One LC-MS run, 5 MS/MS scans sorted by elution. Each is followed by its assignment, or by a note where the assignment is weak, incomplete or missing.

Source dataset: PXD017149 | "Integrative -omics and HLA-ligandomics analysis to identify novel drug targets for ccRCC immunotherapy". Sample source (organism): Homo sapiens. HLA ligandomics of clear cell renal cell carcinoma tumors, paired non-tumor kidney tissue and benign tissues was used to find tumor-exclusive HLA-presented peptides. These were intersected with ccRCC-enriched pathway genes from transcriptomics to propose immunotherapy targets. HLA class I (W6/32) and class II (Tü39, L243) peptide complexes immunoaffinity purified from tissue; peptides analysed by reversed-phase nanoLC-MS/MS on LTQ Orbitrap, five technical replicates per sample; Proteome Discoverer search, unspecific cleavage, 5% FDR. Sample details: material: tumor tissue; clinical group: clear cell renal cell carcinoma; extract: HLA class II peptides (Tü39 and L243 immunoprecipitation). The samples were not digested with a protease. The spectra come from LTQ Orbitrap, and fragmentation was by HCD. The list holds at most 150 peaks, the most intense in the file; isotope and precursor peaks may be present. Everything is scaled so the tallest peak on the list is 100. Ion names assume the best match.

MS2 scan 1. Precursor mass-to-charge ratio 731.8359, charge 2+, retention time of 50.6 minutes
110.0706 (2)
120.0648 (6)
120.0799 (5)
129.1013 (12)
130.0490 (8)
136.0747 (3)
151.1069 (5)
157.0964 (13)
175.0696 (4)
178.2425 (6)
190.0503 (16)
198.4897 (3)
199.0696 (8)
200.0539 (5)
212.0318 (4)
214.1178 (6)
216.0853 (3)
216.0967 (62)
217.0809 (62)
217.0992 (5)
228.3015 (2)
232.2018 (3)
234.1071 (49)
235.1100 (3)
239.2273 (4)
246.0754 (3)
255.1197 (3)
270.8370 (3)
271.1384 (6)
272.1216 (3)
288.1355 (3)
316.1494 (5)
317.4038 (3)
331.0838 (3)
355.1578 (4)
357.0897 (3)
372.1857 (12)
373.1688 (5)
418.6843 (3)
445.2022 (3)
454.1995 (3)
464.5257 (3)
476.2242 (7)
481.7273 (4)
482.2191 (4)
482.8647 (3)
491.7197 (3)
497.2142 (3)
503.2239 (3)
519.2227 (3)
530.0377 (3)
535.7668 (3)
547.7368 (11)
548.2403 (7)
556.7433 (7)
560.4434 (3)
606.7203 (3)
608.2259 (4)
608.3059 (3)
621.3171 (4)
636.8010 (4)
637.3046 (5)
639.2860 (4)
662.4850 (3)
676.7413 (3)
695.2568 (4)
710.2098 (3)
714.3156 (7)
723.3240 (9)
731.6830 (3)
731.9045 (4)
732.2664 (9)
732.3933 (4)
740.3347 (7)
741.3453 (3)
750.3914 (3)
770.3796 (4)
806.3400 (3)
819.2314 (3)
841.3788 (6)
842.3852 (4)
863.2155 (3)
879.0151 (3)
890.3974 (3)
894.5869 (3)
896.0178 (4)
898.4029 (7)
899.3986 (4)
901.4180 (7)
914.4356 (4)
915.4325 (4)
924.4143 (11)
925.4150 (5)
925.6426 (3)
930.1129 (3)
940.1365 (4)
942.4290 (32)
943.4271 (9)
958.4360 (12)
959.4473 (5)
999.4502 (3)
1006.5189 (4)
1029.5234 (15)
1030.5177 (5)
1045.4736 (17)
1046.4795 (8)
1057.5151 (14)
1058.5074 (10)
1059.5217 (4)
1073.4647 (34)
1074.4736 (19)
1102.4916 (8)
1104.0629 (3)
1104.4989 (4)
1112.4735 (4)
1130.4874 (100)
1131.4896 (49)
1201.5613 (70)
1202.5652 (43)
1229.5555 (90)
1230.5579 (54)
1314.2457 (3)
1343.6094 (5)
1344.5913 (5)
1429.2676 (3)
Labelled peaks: 120.0648 (y1), 120.0799 (imm F), 129.1013 (int. GV-CO), 136.0747 (imm Y), 157.0964 (int. GV), 214.1178 (int. VN), 216.0967 (y2-H2O), 217.0809 (y2-NH3), 217.0992 (y2-H2O M+1), 234.1071 (y2), 235.1100 (y2 M+1), 271.1384 (int. GVN), 288.1355 (int. MGV), 316.1494 (y3-NH3), 372.1857 (y4-H2O), 373.1688 (y4-NH3), 476.2242 (b4), 503.2239 (y5-H2O), 556.7433 (b10-H2O 2+), 636.8010 (y11-H2O 2+), 637.3046 (y11-H2O 2+ M+1), 639.2860 (b5), 723.3240 (y7), 740.3347 (b6), 741.3453 (b6 M+1), 841.3788 (b7), 842.3852 (b7 M+1), 914.4356 (a8), 915.4325 (a8 M+1), 924.4143 (b8-H2O), 925.4150 (b8-H2O M+1), 942.4290 (b8), 943.4271 (b8 M+1), 1045.4736 (a9), 1046.4795 (a9 M+1), 1073.4647 (b9), 1074.4736 (b9 M+1), 1102.4916 (a10), 1112.4735 (b10-H2O), 1130.4874 (b10), 1131.4896 (b10 M+1), 1201.5613 (a11), 1202.5652 (a11 M+1), 1229.5555 (b11), 1230.5579 (b11 M+1), 1343.6094 (b12), 1344.5913 (b12 M+1)
Matches:
  GDFRYTTTMGVNT (prob. 0.99)
PTMs: none | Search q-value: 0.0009 | Protein's organism: Homo sapiens

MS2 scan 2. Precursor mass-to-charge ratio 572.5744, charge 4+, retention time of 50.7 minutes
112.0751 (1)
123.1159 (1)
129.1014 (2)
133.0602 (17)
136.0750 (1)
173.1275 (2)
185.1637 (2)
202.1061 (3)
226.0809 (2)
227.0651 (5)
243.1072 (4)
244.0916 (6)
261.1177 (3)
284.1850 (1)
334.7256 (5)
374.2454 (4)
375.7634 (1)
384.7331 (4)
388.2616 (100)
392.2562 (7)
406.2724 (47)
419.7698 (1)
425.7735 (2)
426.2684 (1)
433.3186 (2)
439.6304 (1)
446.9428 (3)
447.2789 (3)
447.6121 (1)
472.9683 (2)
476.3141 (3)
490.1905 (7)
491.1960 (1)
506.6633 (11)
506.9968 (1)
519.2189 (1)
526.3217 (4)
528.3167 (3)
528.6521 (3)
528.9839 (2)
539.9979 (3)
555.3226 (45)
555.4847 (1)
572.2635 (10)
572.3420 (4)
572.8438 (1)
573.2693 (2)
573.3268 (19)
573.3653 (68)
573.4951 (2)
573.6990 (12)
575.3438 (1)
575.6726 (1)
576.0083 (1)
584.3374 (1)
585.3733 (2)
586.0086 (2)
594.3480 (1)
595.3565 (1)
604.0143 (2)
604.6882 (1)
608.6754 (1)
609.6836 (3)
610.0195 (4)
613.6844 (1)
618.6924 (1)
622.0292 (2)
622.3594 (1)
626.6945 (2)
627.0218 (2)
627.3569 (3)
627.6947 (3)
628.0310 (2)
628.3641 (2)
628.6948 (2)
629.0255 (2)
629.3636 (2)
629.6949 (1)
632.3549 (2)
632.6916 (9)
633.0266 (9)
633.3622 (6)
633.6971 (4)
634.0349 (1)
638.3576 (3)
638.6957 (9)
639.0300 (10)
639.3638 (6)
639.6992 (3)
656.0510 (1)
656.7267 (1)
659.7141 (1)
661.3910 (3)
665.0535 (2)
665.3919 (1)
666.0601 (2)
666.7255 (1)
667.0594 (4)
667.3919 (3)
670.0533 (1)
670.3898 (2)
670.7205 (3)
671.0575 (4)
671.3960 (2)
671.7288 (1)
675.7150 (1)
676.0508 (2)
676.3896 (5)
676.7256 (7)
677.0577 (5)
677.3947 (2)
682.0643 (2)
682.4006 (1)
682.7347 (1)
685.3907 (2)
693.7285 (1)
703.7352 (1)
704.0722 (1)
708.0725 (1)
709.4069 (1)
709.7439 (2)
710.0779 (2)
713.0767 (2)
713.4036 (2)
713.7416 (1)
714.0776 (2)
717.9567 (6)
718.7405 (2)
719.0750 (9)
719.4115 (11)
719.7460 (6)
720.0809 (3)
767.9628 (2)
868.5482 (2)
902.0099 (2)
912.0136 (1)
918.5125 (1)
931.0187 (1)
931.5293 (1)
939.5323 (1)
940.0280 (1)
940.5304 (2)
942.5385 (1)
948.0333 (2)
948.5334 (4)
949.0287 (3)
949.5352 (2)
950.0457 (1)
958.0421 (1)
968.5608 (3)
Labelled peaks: 129.1014 (y1-H2O), 426.2684 (b4), 555.3226 (b12 2+), 627.3569 (b7), 628.3641 (b7 M+1), 629.3636 (b7 M+2), 638.3576 (y11 2+), 940.5304 (b19 2+), 958.0421 (y19-H2O 2+)
Matches:
  QLLAGSGGARTPKCIKLGKNM[Oxidation]K (prob. 0.50)

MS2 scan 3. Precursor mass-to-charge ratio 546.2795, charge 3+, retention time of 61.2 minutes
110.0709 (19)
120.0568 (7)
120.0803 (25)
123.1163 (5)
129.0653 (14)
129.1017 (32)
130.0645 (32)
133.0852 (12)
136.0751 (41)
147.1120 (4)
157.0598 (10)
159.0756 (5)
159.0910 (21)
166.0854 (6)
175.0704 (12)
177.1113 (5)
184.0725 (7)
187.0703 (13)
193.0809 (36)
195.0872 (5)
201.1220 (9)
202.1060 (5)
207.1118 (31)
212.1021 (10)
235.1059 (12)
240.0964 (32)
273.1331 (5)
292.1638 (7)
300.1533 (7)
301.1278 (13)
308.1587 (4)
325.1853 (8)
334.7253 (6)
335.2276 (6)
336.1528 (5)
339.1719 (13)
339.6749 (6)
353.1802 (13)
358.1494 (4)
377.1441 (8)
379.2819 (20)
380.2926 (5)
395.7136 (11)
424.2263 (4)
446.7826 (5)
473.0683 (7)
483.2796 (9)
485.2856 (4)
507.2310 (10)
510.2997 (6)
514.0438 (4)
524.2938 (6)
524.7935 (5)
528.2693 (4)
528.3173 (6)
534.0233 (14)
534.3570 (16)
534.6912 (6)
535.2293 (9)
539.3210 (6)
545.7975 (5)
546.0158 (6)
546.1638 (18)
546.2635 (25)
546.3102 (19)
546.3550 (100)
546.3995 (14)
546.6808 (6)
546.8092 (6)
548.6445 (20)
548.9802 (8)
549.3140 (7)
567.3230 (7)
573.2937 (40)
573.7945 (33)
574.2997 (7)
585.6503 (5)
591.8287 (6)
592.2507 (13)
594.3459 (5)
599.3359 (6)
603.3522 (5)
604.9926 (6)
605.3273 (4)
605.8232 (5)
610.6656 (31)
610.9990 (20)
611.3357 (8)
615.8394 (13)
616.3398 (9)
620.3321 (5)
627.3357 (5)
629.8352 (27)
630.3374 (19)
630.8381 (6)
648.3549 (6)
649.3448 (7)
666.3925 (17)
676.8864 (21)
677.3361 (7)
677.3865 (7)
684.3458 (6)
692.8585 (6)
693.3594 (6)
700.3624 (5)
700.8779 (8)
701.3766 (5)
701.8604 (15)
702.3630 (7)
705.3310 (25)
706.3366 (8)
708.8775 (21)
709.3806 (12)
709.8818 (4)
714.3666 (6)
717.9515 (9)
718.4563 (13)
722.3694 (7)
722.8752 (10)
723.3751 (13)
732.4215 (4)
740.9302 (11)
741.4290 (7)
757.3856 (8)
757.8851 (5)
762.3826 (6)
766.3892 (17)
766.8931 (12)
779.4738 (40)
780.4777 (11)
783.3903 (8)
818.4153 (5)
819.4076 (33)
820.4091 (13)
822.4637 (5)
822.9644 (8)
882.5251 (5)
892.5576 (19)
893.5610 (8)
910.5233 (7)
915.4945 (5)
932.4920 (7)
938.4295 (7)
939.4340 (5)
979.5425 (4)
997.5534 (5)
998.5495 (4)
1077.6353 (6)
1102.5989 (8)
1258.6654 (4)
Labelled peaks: 110.0709 (imm H), 136.0751 (imm Y), 159.0910 (imm W), 175.0704 (y2-H2O), 193.0809 (y2), 207.1118 (a2), 235.1059 (b2), 358.1494 (int. YHG), 507.2310 (a4), 535.2293 (b4), 573.2937 (b10 2+), 573.7945 (b10 2+ M+1), 574.2997 (b10 2+ M+2), 592.2507 (b5), 620.3321 (y11 2+), 629.8352 (b11 2+), 630.3374 (b11 2+ M+1), 630.8381 (b11 2+ M+2), 677.3361 (a6), 692.8585 (y12-H2O 2+), 693.3594 (y12-H2O 2+ M+1), 701.8604 (y12 2+), 702.3630 (y12 2+ M+1), 705.3310 (b6), 706.3366 (b6 M+1), 714.3666 (b12-NH3 2+), 722.8752 (b12 2+), 723.3751 (b12 2+ M+1), 757.3856 (b13-H2O 2+), 757.8851 (b13-H2O 2+ M+1), 762.3826 (y6), 766.3892 (b13 2+), 766.8931 (b13 2+ M+1), 783.3903 (y13 2+), 818.4153 (b7), 819.4076 (y7), 820.4091 (y7 M+1), 932.4920 (y8), 1102.5989 (y10), 1258.6654 (b11)
Matches:
  AYYHGLLGNRLWSS (prob. 0.99)
PTMs: none | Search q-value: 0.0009 | Protein's organism: Homo sapiens

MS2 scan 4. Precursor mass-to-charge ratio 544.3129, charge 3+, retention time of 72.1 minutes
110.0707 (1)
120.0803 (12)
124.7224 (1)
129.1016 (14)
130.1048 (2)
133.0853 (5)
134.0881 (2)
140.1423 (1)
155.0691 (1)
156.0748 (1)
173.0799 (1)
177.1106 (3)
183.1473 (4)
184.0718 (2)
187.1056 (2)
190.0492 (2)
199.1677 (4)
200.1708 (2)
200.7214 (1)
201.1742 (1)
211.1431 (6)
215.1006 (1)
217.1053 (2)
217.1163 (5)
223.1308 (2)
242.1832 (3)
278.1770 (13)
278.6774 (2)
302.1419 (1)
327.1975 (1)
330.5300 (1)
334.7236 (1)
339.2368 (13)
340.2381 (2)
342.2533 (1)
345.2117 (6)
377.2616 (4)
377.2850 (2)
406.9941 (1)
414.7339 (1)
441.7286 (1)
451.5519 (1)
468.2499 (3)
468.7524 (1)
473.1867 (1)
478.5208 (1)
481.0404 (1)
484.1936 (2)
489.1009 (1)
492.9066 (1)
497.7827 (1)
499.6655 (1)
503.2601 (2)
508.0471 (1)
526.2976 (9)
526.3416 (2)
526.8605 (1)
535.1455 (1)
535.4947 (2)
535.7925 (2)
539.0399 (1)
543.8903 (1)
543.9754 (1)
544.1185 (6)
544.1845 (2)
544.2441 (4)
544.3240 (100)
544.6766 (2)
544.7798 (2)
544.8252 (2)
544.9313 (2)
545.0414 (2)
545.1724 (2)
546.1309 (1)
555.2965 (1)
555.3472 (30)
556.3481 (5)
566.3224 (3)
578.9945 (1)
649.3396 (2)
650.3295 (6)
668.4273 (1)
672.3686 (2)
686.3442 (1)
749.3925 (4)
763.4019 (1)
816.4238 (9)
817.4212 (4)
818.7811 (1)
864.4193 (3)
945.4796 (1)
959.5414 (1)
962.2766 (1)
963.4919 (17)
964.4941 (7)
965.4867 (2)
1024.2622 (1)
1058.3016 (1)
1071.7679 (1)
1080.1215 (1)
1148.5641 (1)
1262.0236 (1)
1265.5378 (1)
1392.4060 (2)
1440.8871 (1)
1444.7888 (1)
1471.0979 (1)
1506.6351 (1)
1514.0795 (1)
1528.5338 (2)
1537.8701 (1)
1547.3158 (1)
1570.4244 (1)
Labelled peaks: 120.0803 (imm F), 187.1056 (a2), 215.1006 (b2), 217.1163 (y2), 278.1770 (y5 2+), 278.6774 (y5 2+ M+1), 327.1975 (y3-H2O), 334.7236 (y6 2+), 339.2368 (int. PLK), 340.2381 (int. PLK M+1), 345.2117 (y3), 555.2965 (b5-H2O), 555.3472 (y5), 556.3481 (y5 M+1), 668.4273 (y6), 672.3686 (b6), 816.4238 (b8), 817.4212 (b8 M+1), 945.4796 (b9-H2O), 959.5414 (y9), 963.4919 (b9), 964.4941 (b9 M+1), 965.4867 (b9 M+2)
Matches:
  VDVKMVSGFIPLKPT (prob. 0.99)
PTMs: none | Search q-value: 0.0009

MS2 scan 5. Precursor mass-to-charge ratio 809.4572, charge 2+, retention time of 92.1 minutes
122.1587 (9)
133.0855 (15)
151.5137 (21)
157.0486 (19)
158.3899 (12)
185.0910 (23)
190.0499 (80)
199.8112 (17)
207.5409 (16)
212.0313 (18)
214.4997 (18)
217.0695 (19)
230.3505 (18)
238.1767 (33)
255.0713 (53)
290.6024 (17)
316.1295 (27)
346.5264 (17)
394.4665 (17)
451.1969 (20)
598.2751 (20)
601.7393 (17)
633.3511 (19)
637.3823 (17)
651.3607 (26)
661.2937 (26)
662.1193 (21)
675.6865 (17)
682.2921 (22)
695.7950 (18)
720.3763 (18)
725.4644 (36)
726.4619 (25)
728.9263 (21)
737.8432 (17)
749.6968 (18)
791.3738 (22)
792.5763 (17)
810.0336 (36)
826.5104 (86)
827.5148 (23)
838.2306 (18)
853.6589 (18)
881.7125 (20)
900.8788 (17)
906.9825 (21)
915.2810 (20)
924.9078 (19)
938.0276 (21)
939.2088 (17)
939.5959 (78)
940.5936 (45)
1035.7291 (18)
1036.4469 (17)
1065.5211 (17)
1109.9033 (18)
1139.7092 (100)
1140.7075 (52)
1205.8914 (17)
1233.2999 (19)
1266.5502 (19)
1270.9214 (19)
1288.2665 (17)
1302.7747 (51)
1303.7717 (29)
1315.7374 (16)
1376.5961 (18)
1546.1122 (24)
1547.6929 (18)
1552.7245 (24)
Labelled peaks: 185.0910 (b2), 316.1295 (b3), 661.2937 (b6-H2O), 725.4644 (y6), 726.4619 (y6 M+1), 826.5104 (y7), 827.5148 (y7 M+1), 939.5959 (y8), 940.5936 (y8 M+1), 1139.7092 (y10), 1140.7075 (y10 M+1), 1302.7747 (y11), 1303.7717 (y11 M+1)
Matches:
  SPMYSIITPNILRL (prob. 0.90)
PTMs: none | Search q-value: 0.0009 | Protein's organism: Homo sapiens